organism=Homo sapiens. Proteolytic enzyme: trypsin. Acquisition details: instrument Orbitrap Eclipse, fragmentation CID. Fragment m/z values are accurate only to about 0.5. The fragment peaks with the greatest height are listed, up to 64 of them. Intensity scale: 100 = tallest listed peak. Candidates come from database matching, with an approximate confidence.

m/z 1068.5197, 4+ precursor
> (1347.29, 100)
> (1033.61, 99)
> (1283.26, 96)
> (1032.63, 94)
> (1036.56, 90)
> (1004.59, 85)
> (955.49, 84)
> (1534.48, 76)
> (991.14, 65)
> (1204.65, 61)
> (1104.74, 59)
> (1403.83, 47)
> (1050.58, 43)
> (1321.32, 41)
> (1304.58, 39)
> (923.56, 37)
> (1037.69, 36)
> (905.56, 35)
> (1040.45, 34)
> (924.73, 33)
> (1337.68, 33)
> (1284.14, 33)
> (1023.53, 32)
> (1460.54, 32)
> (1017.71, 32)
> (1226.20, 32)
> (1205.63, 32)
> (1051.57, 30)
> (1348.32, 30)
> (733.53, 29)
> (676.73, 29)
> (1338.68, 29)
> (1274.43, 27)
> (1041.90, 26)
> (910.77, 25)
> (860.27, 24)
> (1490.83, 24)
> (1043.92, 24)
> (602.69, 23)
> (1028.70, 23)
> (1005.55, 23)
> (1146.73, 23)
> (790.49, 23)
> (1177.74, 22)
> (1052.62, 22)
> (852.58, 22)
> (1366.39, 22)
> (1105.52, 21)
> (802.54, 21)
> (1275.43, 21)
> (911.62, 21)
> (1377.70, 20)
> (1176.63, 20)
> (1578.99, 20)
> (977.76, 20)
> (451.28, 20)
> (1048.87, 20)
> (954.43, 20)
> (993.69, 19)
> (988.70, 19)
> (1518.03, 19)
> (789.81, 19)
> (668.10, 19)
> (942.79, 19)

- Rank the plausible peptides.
  [TMTpro]-ELFASALSNDLLQNC[Carbamidomethyl]QVSEEDGRGEPAMESSQIVSR [very high, 99%]

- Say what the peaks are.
  905.56 -> y8 | 1036.56 -> y9 | 1204.65 -> y11 | 802.54 -> y15^2 | 1032.63 -> y19^2 | 1226.20 -> y22^2 | 1283.26 -> y23^2 | 1347.29 -> y24^2 | 1403.83 -> y25^2 | 1460.54 -> y26^2 | 1518.03 -> y27^2 | 1050.58 -> y28^3 | 852.58 -> b5 | 923.56 -> b6 | 733.53 -> b11^2 | 1578.99 -> b12 | 1534.48 -> b25^2 | 1037.69 -> y9 M+1 | 1205.63 -> y11 M+1

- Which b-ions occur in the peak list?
  b5, b6, b11, b12 and b25.

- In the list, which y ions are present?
  y8, y9, y11, y15, y19, y22, y23, y24, y25, y26, y27 and y28.

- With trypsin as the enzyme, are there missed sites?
  The number of missed sites is 1: after R23.

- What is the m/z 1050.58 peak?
  The peak at m/z 1050.58 is assigned to y28^3, which represents the last 28 residues (NDLLQNCQVSEEDGRGEPAMESSQIVSR), charge 3+.